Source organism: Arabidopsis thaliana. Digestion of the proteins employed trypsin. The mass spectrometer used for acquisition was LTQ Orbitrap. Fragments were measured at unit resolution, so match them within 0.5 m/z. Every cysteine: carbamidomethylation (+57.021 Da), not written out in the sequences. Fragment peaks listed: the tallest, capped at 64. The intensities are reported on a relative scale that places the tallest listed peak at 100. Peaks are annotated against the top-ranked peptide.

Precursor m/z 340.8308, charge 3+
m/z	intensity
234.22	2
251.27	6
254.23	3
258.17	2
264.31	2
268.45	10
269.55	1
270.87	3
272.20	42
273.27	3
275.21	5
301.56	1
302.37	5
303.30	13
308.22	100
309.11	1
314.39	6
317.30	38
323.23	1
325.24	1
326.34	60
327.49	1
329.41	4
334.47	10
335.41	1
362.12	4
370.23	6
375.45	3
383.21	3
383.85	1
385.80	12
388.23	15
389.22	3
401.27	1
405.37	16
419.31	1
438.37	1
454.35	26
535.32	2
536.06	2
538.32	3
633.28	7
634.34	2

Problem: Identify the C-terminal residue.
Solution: Arginine [R].

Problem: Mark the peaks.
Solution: [(272.20, "y2 +PR"), (633.28, "y5 +PPS[Phospho]"), (317.30, "y5++"), (385.80, "y6++ +H"), (454.35, "y7++ +H"), (303.30, "y7+++"), (251.27, "b2 +IH"), (388.23, "b3 +H"), (254.23, "y2-H2O"), (405.37, "y7-H3PO4++"), (370.23, "b3-H2O"), (326.34, "b6-H3PO4++"), (268.45, "y5-H3PO4++ or y4++"), (308.22, "precursor-H3PO4+++"), (389.22, "b3 isotope"), (634.34, "y5 isotope")]

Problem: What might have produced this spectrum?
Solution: IHHPPS[Phospho]PR (secure, 99%)